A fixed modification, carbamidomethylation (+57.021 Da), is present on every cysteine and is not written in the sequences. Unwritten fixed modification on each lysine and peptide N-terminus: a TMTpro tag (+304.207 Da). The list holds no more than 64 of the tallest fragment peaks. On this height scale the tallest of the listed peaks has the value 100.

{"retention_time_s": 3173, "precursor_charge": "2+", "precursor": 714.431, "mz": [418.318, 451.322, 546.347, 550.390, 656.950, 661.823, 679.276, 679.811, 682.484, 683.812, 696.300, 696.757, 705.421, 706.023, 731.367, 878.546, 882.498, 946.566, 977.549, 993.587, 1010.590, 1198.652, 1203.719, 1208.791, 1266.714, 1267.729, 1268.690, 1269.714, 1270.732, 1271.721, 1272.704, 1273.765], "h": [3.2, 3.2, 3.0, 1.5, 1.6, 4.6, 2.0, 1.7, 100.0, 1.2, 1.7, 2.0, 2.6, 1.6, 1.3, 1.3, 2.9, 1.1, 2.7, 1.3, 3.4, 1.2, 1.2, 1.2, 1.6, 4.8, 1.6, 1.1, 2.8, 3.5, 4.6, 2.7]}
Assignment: LQGGAM[Oxidation]VK (90%)
Formula: C50[13C]14H112N12[15N]4O17S
Calculated mass: 1426.8463 Da
Matched intensity: 12%
Backbone bonds with an ion: 4 of 7
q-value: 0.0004
Organism: Streptomyces formicae
Order taken from the database: G3-M6
Peak annotations: 451.32: y1+, 546.35: b2+, 550.39: y2+, 705.42: precursor-H2O++, 882.50: y6+, 946.57: y7-CH4SO+, 977.55: b7+, 1010.59: y7+

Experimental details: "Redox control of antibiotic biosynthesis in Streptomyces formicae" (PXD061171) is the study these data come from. Derived from Streptomyces formicae. Recorded for this sample: material: whole-cell biomass; medium: SFM agar; time: 5 days growth. Digestion protease: trypsin. Acquisition details: instrument Orbitrap Eclipse, fragmentation CID.